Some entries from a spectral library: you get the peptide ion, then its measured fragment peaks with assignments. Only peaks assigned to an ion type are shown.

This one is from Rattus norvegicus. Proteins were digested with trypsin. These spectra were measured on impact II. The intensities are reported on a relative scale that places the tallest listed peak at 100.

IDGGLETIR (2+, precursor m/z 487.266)
229.119|17% = b2, 230.081|10% = int(DGG), 300.159|9% = int(GLE), 343.159|7% = b4, 500.284|11% = y4-H2O, 518.296|24% = y4
631.381|7% = y5, 688.409|6% = y6, 728.396|12% = y7-NH3, 745.424|77% = y7, 860.454|100% = y8
Estimated confidence: secure

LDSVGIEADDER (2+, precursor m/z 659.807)
201.124|9% = a2, 229.117|32% = b2, 298.142|19% = b3-H2O, 300.157|7% = int(GIE), 304.163|16% = y2, 316.149|23% = b3
357.209|6% = int(SVGI), 419.187|17% = y3, 605.251|38% = y5, 734.291|73% = y6, 847.379|22% = y7, 887.377|5% = y8-NH3
904.397|100% = y8, 1003.465|28% = y9
Estimated confidence: secure

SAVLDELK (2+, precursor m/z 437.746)
258.147|12% = b3, 260.199|45% = y2, 328.186|12% = int(VLD), 371.225|27% = b4, 389.239|22% = y3, 486.261|11% = b5
504.272|49% = y4, 617.346|100% = y5, 716.414|70% = y6
Estimated confidence: probable